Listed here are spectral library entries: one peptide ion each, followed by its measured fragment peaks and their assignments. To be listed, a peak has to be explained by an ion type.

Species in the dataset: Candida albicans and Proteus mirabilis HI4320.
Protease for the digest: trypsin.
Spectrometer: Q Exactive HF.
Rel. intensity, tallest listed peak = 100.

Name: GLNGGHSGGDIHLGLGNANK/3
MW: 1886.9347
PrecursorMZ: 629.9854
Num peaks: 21
129.102 100 y1-H2O
130.086 35 y1-NH3
143.118 70 a2
147.113 42 y1
171.113 17 b2
228.135 13 int GLG
244.130 19 y2-NH3
261.156 25 y2
332.193 11 y3
503.258 22 y5
508.263 17 a6
536.262 15 b6
551.754 10 b12^2
616.340 10 y6
624.328 11 y13-H2O^2
656.341 11 y7-NH3
673.362 63 y7
786.447 36 y8
852.360 47 b10
937.452 12 a11
965.440 33 b11
Match confidence: 99%

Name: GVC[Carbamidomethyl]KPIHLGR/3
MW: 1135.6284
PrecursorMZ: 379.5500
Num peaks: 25
129.102 100 a2
133.043 14 imm. C(cam)
157.096 3 b2
158.092 7 y1-NH3
175.119 21 y1
183.149 11 int PI-CO
211.144 2 int PI
215.114 3 y2-NH3
223.155 4 int IH-CO
226.155 2 int KP
232.140 10 y2
241.646 3 y4^2
251.150 8 int IH
289.132 6 a3
345.224 16 y3
346.713 2 y6^2
348.204 6 int PIH
402.246 4 y7-NH3^2
461.286 2 int PIHL
465.258 3 y4-NH3
482.284 19 y4
518.304 2 int PIHLG
595.366 6 y5
675.397 3 y6-NH3
692.419 45 y6
Match confidence: 99%

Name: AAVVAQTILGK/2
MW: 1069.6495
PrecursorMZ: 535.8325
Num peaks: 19
129.102 100 y1-H2O
130.086 21 y1-NH3
143.082 47 b2
147.113 28 y1
186.124 17 y2-H2O
204.135 38 y2
242.150 65 b3
283.140 28 int AQT-H2O
299.173 11 int VAQ
301.149 27 int AQT
317.217 61 y3
341.218 10 b4
400.218 22 int VAQT
414.233 14 int AQTI
430.302 12 y4
531.350 26 y5
642.376 11 y6-NH3
730.450 54 y7
829.511 27 y8
Match confidence: 99%

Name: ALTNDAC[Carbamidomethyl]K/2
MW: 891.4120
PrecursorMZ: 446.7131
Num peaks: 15
129.102 45 y1-H2O
130.086 23 y1-NH3
133.043 13 imm. C(cam)
147.113 38 y1
157.133 100 a2
185.129 22 b2
289.133 12 y2-H2O
290.116 6 y2-NH3
307.143 48 y2
331.126 27 int TND
378.180 20 y3
402.160 5 int TNDA
493.205 16 y4
607.250 14 y5
708.293 34 y6
Match confidence: 99%